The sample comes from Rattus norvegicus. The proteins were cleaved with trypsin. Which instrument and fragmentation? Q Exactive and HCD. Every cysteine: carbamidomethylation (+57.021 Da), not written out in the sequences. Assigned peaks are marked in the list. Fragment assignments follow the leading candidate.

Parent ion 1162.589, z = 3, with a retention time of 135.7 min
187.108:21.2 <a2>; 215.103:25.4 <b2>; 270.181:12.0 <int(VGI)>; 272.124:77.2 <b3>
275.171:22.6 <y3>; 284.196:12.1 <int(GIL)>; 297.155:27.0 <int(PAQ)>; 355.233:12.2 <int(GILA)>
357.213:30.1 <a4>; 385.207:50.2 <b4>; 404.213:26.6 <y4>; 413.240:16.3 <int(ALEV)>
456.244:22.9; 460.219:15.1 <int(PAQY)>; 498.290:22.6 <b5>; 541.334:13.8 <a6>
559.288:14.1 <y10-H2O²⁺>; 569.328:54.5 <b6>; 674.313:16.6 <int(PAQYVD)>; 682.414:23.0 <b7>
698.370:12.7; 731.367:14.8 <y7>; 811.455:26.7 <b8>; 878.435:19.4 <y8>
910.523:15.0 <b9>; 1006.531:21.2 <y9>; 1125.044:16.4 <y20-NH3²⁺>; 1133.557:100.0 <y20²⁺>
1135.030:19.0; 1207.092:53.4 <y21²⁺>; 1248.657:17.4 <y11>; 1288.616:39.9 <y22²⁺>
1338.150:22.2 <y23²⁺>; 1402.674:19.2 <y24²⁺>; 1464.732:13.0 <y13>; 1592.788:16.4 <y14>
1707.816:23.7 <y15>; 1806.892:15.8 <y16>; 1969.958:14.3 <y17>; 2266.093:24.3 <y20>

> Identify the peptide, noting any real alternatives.
- DVGILALEVYFPAQYVDQTDLEKFNNVEAGK	confident, 99%